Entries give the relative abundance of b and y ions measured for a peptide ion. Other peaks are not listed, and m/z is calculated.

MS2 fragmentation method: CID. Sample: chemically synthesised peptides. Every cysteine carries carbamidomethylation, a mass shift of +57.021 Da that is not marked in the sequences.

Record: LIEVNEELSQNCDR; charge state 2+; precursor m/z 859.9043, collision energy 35
290.146 / 0.03 "y2"
356.218 / 0.10 "b3"
450.177 / 0.15 "y3"
455.286 / 0.08 "b4"
511.222 / 0.02 "y8(2+)"
564.219 / 0.53 "y4"
569.329 / 0.06 "b5"
575.743 / 0.01 "y9(2+)"
632.765 / 0.03 "y10(2+)"
682.299 / 0.04 "y11(2+)"
692.278 / 0.30 "y5"
698.372 / 0.11 "b6"
746.820 / 0.21 "y12(2+)"
779.310 / 1.00 "y6"
803.362 / 0.03 "y13(2+)"
827.415 / 0.28 "b7"
892.394 / 0.46 "y7"
940.499 / 0.37 "b8"
1021.437 / 0.34 "y8"
1027.531 / 0.16 "b9"
1150.479 / 0.22 "y9"
1155.589 / 0.19 "b10"
1264.522 / 0.44 "y10"
1269.632 / 0.09 "b11"
1363.591 / 0.18 "y11"
1429.663 / 0.04 "b12"
1492.633 / 0.10 "y12"
1544.690 / 0.04 "b13"

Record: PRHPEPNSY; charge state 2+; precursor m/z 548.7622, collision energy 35
182.081 / 0.01 "y1"
254.161 / 0.15 "b2"
269.113 / 0.03 "y2"
309.161 / 0.01 "b5(2+)"
357.688 / 0.01 "b6(2+)"
383.156 / 0.01 "y3"
391.220 / 0.26 "b3"
414.709 / 0.19 "b7(2+)"
422.185 / 0.01 "y7(2+)"
458.225 / 0.43 "b8(2+)"
480.209 / 0.69 "y4"
488.273 / 0.02 "b4"
500.236 / 0.02 "y8(2+)"
609.251 / 0.02 "y5"
617.315 / 1.00 "b5"
706.304 / 0.24 "y6"
714.368 / 0.02 "b6"
828.411 / 0.05 "b7"
843.363 / 0.10 "y7"
915.443 / 0.01 "b8"
999.464 / 0.01 "y8"

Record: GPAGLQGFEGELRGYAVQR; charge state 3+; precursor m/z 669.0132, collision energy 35
226.119 / 0.03 "b3"
237.145 / 0.01 "y4(2+)"
283.140 / 0.02 "b4"
303.178 / 0.01 "y2"
396.224 / 0.10 "b5"
402.246 / 0.01 "y3"
425.238 / 0.01 "y7(2+)"
473.283 / 0.01 "y4"
481.780 / 0.10 "y8(2+)"
524.283 / 0.07 "b6"
546.301 / 0.01 "y9(2+)"
574.812 / 0.14 "y10(2+)"
581.304 / 0.01 "b7"
636.346 / 0.01 "y5"
639.333 / 0.08 "y11(2+)"
693.368 / 0.02 "y6"
712.868 / 0.12 "y12(2+)"
728.373 / 0.01 "b8"
741.378 / 1.00 "y13(2+)"
766.878 / 0.01 "b15(2+)"
802.397 / 0.01 "b16(2+)"
805.408 / 0.93 "y14(2+)"
849.469 / 0.01 "y7"
851.931 / 0.01 "b17(2+)"
857.415 / 0.02 "b9"
861.950 / 0.25 "y15(2+)"
914.437 / 0.01 "b10"
915.960 / 0.01 "b18(2+)"
925.979 / 0.38 "y17(2+)"
962.553 / 0.01 "y8"
1043.479 / 0.03 "b11"
1091.596 / 0.01 "y9"
1156.563 / 0.01 "b12"
1603.786 / 0.01 "b16"

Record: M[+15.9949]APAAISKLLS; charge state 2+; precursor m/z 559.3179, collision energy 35
219.080 / 0.16 "b2"
219.134 / 0.16 "y2"
274.176 / 0.01 "y5(2+)"
316.133 / 0.01 "b3"
332.218 / 0.01 "y3"
366.237 / 0.01 "y7(2+)"
387.170 / 0.03 "b4"
401.755 / 0.01 "y8(2+)"
450.255 / 0.74 "b9(2+)"
450.282 / 0.74 "y9(2+)"
458.207 / 0.09 "b5"
460.313 / 0.05 "y4"
485.800 / 0.01 "y10(2+)"
506.797 / 1.00 "b10(2+)"
547.345 / 0.07 "y5"
571.291 / 0.19 "b6"
658.323 / 0.04 "b7"
660.429 / 0.10 "y6"
731.466 / 0.06 "y7"
786.418 / 0.04 "b8"
802.503 / 0.01 "y8"
899.502 / 0.79 "b9"
899.556 / 0.79 "y9"
970.593 / 0.01 "y10"
1012.586 / 0.03 "b10"

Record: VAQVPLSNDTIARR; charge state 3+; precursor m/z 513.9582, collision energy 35
166.114 / 0.01 "y2(2+)"
171.113 / 0.06 "b2"
175.119 / 0.01 "y1"
201.632 / 0.01 "y3(2+)"
258.174 / 0.01 "y4(2+)"
299.171 / 0.20 "b3"
308.698 / 0.01 "y5(2+)"
331.220 / 0.01 "y2"
366.212 / 0.01 "y6(2+)"
398.240 / 0.20 "b4"
402.257 / 0.01 "y3"
423.233 / 0.01 "y7(2+)"
466.749 / 0.01 "y8(2+)"
495.293 / 0.01 "b5"
523.291 / 0.01 "y9(2+)"
571.817 / 0.91 "y10(2+)"
608.377 / 0.01 "b6"
616.389 / 0.01 "y5"
621.352 / 0.35 "y11(2+)"
683.378 / 0.01 "b13(2+)"
685.381 / 1.00 "y12(2+)"
695.409 / 0.01 "b7"
720.900 / 0.19 "y13(2+)"
809.452 / 0.01 "b8"
924.479 / 0.01 "b9"

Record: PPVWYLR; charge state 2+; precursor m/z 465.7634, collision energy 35
175.119 / 0.04 "y1"
195.113 / 0.03 "b2"
288.203 / 0.02 "y2"
294.181 / 0.04 "b3"
319.176 / 0.01 "y4(2+)"
368.711 / 0.03 "y5(2+)"
417.237 / 1.00 "y6(2+)"
451.266 / 0.11 "y3"
480.261 / 0.02 "b4"
637.346 / 0.47 "y4"
643.324 / 0.02 "b5"
736.414 / 0.25 "y5"
756.408 / 0.07 "b6"
833.467 / 0.54 "y6"

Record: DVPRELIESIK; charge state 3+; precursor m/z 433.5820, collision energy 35
147.113 / 0.06 "y1"
174.118 / 0.01 "y3(2+)"
215.103 / 0.15 "b2"
238.639 / 0.01 "y4(2+)"
260.197 / 0.03 "y2"
295.181 / 0.01 "y5(2+)"
299.153 / 0.02 "b5(2+)"
312.155 / 0.03 "b3"
347.229 / 0.06 "y3"
412.237 / 0.14 "b7(2+)"
416.245 / 0.29 "y7(2+)"
468.257 / 0.01 "b4"
476.271 / 0.04 "y4"
494.295 / 0.03 "y8(2+)"
520.275 / 0.05 "b9(2+)"
542.822 / 1.00 "y9(2+)"
576.817 / 0.04 "b10(2+)"
589.356 / 0.03 "y5"
592.356 / 0.02 "y10(2+)"
597.299 / 0.03 "b5"
702.440 / 0.02 "y6"
710.383 / 0.01 "b6"
823.467 / 0.01 "b7"
831.482 / 0.01 "y7"
952.510 / 0.01 "b8"
1039.542 / 0.01 "b9"

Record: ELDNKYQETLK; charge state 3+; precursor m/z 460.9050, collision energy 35
147.113 / 0.02 "y1"
181.126 / 0.01 "y3(2+)"
243.134 / 0.03 "b2"
245.647 / 0.01 "y4(2+)"
260.197 / 0.01 "y2"
300.653 / 0.02 "b5(2+)"
309.676 / 0.07 "y5(2+)"
358.161 / 0.01 "b3"
361.245 / 0.10 "y3"
391.208 / 0.35 "y6(2+)"
472.204 / 0.03 "b4"
490.287 / 0.45 "y4"
510.735 / 0.01 "b8(2+)"
512.277 / 0.55 "y8(2+)"
561.259 / 0.11 "b9(2+)"
569.791 / 1.00 "y9(2+)"
600.299 / 0.08 "b5"
618.346 / 0.41 "y5"
626.333 / 0.02 "y10(2+)"
763.362 / 0.01 "b6"
781.409 / 0.04 "y6"
1020.463 / 0.01 "b8"